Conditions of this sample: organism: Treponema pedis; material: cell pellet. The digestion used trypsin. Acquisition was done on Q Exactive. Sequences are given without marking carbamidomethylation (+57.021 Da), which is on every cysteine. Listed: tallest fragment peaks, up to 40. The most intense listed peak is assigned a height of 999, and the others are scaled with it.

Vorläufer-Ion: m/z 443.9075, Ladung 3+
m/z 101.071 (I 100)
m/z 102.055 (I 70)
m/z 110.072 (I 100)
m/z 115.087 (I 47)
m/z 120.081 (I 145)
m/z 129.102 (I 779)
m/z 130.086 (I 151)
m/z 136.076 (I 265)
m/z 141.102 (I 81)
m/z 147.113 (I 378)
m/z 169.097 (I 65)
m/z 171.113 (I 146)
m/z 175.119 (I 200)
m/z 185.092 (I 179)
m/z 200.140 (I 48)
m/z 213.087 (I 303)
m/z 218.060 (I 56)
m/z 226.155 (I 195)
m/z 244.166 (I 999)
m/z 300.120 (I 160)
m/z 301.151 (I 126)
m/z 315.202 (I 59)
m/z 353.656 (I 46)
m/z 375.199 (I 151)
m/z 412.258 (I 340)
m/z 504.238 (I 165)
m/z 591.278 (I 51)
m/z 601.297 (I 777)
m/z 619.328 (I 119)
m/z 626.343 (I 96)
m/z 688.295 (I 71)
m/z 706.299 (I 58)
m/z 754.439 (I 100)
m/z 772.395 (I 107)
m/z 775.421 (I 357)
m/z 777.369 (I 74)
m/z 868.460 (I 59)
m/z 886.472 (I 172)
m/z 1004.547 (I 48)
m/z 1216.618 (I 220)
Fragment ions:
ion	m/z
y1 +K	147.113
y2 +P	244.166
y3 +A	315.202
y4 +P	412.258
y6 +DV	626.343
y7 +K	754.439
y9 +SY	1004.547
y11 +PD	1216.618
y1-18	129.102
y1-17	130.086
y2-18	226.155
internal PDS	300.120
internal PDSYK	591.278
internal PDSYKD	706.299
imm(Y)	136.076
Best candidate: LPDSYKDVPAPK
Match probability: 99%
Formula: C61H96N14O19
Source protein: Thiamine ABC transporter thiamine-binding protein (TPE_0301, S5ZJR9)
Location: 304-315
Observed mass: 1328.701 Da